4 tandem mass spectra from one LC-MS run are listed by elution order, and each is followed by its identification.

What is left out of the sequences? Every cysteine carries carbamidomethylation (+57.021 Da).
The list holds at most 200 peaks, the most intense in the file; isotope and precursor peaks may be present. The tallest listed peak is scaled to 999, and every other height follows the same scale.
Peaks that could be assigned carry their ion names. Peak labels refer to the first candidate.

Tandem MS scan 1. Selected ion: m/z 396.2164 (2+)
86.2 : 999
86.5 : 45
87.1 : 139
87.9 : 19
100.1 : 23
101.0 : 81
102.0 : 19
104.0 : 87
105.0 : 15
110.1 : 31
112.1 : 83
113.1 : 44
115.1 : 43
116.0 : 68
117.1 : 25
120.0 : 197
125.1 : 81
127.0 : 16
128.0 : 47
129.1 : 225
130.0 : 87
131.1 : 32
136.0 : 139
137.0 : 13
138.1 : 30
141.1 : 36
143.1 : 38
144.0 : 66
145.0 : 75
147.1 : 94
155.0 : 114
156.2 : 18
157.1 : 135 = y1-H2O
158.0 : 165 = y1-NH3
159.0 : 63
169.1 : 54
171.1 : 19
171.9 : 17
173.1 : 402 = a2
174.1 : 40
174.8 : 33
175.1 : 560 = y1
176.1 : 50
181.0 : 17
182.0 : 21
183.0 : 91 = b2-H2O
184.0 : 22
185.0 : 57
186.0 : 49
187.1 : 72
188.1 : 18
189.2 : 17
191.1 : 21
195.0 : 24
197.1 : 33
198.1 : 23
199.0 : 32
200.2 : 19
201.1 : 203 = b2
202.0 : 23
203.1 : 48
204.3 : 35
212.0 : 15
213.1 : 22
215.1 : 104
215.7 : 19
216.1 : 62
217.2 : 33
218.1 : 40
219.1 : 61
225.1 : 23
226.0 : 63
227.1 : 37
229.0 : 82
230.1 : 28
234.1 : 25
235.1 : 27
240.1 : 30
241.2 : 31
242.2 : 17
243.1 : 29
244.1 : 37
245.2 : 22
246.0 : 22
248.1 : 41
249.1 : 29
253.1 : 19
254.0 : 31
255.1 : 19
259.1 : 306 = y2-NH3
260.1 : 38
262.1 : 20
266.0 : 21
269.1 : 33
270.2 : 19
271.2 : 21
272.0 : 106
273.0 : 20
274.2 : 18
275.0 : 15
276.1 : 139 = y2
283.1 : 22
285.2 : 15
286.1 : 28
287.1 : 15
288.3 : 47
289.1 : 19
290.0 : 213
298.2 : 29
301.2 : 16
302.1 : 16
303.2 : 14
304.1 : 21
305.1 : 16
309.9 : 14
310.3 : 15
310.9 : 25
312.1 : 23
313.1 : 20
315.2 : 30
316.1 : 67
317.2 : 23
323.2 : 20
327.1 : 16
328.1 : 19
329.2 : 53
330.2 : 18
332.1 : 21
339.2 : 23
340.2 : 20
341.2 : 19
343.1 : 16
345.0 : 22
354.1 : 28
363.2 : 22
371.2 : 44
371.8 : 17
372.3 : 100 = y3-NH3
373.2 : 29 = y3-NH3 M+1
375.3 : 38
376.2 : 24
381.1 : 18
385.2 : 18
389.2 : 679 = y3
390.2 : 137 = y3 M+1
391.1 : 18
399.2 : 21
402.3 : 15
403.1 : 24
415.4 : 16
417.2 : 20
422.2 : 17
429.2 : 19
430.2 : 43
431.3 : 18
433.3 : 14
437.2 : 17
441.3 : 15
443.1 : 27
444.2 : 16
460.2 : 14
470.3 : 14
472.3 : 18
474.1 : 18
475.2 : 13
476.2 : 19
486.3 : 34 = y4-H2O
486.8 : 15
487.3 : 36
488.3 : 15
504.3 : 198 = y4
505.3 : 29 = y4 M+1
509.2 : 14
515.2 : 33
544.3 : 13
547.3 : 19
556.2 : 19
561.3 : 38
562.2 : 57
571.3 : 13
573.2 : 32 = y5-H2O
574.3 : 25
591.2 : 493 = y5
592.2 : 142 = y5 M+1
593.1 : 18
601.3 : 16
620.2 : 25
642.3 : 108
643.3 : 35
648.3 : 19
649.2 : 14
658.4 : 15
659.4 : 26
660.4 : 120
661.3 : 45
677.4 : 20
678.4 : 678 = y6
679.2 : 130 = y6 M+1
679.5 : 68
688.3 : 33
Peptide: LSSDLTR, probability 0.90
Calculated monoisotopic mass: 790.4185 Da | Neutral mass: 790.418 Da | Stretches of unproven order: none

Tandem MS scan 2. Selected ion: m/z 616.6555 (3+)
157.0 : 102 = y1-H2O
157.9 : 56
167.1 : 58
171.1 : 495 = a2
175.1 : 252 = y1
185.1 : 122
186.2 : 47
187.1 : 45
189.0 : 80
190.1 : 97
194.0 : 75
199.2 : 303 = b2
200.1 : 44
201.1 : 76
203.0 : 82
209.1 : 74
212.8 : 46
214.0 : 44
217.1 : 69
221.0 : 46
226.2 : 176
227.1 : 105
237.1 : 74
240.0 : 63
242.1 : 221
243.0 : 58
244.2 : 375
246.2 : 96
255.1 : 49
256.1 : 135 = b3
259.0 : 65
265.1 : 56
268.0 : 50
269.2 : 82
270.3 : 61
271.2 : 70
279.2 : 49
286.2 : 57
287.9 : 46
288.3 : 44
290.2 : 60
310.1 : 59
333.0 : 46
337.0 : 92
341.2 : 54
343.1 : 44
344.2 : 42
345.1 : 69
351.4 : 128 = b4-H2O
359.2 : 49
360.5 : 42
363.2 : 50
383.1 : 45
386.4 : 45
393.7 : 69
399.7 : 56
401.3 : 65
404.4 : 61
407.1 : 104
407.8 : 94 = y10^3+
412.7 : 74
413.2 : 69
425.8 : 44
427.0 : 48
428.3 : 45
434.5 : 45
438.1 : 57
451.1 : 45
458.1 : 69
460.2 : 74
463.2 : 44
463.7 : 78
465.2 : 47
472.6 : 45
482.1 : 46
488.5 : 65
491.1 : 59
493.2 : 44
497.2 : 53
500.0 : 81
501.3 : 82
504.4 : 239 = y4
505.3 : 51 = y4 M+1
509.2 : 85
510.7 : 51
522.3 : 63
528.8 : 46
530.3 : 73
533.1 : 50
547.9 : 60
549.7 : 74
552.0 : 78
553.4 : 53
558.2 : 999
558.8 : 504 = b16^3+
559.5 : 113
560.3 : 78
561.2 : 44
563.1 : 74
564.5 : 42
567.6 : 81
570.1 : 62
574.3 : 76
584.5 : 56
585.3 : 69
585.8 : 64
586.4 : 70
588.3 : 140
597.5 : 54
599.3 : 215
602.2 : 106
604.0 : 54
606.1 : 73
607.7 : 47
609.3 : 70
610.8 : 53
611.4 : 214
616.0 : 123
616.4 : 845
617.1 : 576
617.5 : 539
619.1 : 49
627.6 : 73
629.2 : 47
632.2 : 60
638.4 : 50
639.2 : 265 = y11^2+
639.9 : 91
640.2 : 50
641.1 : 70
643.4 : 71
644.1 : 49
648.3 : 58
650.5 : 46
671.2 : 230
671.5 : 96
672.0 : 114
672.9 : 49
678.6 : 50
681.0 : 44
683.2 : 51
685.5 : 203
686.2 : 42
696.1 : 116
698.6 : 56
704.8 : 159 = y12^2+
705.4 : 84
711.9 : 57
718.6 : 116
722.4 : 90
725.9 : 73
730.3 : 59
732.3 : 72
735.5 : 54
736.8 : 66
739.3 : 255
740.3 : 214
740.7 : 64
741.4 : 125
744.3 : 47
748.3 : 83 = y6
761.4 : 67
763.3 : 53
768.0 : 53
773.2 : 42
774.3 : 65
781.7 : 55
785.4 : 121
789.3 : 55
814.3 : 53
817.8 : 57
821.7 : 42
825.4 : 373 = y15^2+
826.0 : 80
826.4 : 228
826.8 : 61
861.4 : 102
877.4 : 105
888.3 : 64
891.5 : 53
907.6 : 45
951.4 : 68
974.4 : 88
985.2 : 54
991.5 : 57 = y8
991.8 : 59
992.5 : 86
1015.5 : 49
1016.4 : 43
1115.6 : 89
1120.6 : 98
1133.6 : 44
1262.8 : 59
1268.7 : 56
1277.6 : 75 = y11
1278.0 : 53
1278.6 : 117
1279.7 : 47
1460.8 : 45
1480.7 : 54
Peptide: VVGLAMGTKDKEDEVTR, probability 0.99
Calculated monoisotopic mass: 1846.9459 Da | Source protein: Lysine-specific demethylase 5A (KDM5A, P29375) | Neutral mass: 1846.945 Da | Stretches of unproven order: L4-A5, T8-K9, D10-K11, E12-D13, E14-T16

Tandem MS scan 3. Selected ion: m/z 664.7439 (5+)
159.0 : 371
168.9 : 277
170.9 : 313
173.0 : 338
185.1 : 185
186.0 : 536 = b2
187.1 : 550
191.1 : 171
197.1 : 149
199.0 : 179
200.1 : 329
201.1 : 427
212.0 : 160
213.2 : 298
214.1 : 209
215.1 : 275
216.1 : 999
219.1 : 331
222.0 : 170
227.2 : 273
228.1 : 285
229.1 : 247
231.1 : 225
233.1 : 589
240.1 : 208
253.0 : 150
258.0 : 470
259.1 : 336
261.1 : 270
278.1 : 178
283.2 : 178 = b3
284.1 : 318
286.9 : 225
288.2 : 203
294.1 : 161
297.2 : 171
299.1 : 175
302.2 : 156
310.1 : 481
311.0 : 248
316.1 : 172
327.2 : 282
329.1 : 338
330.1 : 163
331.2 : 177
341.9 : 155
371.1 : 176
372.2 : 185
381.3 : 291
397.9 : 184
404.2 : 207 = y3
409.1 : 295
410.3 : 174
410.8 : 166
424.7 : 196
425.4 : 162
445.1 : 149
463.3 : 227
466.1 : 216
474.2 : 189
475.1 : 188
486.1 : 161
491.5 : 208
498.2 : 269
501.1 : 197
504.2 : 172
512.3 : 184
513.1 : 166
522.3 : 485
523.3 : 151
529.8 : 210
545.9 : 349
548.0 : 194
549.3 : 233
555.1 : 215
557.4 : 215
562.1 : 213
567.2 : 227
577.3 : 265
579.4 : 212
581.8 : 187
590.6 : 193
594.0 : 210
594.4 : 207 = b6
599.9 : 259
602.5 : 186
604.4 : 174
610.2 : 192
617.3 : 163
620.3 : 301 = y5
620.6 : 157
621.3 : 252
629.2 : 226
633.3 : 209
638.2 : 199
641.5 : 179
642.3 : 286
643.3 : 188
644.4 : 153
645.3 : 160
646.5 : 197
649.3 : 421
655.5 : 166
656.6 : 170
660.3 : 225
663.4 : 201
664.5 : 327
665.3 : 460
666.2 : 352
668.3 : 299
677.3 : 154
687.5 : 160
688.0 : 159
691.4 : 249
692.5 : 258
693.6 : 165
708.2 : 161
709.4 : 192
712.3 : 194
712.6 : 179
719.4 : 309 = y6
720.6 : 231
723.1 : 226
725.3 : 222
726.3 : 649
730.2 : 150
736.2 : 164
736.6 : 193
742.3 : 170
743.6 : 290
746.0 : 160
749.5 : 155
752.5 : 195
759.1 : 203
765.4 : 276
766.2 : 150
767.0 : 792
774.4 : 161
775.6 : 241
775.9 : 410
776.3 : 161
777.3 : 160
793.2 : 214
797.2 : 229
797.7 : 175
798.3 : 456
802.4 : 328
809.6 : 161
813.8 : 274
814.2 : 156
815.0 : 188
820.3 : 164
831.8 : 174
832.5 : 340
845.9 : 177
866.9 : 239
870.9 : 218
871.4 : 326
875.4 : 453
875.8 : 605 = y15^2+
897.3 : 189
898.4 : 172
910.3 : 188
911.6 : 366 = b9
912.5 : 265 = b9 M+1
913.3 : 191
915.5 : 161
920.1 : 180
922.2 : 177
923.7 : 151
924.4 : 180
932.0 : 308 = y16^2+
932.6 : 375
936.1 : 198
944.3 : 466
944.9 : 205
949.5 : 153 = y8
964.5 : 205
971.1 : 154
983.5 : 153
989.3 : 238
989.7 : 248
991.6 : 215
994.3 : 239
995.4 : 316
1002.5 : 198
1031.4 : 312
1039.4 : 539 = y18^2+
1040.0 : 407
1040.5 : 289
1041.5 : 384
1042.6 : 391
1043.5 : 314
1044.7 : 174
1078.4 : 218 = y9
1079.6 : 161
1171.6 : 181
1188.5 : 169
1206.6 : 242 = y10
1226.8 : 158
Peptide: GKPPDVSTEAFLTNLSIQSKQEETVESKEK, probability 0.99
Calculated monoisotopic mass: 3318.6831 Da | Source protein: PHD finger protein 3 (PHF3, Q92576) | Neutral mass: 3318.683 Da | Stretches of unproven order: G1-K2, P4-V6, S7-E9, A10-L12, T13-N14, S16-K20, E23-T24, E26-S27, K28-K30

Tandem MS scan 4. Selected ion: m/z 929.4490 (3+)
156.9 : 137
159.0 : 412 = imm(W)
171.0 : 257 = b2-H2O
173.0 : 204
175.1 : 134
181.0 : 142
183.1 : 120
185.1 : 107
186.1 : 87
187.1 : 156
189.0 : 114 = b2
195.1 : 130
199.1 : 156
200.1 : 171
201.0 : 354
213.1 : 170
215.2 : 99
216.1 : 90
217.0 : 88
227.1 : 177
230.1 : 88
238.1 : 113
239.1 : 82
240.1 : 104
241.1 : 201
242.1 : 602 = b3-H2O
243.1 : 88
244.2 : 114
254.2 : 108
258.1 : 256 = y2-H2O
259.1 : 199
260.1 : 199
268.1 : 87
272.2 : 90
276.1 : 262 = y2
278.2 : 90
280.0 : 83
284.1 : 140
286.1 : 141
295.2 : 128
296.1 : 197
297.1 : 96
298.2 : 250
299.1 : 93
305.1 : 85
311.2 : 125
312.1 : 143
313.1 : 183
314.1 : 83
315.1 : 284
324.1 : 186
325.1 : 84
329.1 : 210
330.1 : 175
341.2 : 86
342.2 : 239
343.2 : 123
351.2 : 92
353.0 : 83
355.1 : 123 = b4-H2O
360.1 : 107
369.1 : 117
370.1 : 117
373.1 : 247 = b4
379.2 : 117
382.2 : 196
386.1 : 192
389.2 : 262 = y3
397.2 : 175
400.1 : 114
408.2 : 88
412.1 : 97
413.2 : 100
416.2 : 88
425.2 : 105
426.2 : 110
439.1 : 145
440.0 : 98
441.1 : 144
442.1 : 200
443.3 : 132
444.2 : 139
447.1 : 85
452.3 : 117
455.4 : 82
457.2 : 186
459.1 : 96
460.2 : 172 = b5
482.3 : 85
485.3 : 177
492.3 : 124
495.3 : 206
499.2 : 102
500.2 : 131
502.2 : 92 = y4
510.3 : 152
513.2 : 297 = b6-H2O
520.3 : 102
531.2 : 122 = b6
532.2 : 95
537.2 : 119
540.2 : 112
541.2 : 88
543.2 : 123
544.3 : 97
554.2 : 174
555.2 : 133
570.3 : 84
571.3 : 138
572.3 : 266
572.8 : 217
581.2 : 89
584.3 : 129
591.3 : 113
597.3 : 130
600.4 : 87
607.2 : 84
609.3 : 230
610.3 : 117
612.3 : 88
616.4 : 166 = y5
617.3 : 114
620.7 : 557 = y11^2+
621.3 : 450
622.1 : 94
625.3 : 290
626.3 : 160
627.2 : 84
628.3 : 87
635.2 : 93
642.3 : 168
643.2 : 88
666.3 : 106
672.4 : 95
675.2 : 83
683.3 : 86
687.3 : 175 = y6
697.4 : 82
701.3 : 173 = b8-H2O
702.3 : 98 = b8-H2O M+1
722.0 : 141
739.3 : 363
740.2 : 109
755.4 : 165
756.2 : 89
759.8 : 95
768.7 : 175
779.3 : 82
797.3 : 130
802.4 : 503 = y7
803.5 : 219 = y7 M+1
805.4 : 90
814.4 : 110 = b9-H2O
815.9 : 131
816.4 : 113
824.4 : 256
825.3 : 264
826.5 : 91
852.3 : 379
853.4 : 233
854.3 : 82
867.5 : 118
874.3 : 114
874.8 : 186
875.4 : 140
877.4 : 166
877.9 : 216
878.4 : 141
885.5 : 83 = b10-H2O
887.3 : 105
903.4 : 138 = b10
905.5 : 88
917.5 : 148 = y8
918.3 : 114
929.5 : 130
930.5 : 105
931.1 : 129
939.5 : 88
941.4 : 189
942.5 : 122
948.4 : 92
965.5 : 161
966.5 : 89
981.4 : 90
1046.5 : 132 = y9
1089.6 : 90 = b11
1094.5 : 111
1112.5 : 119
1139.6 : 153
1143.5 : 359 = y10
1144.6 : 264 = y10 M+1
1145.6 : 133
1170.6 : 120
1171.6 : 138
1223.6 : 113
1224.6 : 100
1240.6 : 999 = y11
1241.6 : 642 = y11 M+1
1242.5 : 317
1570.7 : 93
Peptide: TSALSASTLAWQAEEPPEDDANIIEK, probability 0.99
Calculated monoisotopic mass: 2785.3294 Da | Source protein: Chromodomain-helicase-DNA-binding protein 6 (CHD6, Q8TD26) | Neutral mass: 2785.325 Da | Stretches of unproven order: T1-S2, A3-L4, S7-A10, Q12-E15, E25-K26

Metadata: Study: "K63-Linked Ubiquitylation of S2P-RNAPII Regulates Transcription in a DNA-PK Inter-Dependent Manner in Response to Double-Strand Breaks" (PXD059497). Derived from Homo sapiens. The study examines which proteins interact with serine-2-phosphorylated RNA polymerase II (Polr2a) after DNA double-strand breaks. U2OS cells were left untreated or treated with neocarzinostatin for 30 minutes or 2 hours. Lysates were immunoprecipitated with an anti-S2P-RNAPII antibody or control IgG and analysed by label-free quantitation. Conditions of this sample: strain: U2OS; material: cell lysate immunoprecipitate; treatment: neocarzinostatin; time: 2 h; antibody: control IgG; extract: immunoprecipitation, on-bead digestion. The proteins underwent trypsin digestion. Instrument: Orbitrap Fusion Lumos (fragmentation by HCD). Fragment masses are of low resolution, good to about 0.5 m/z.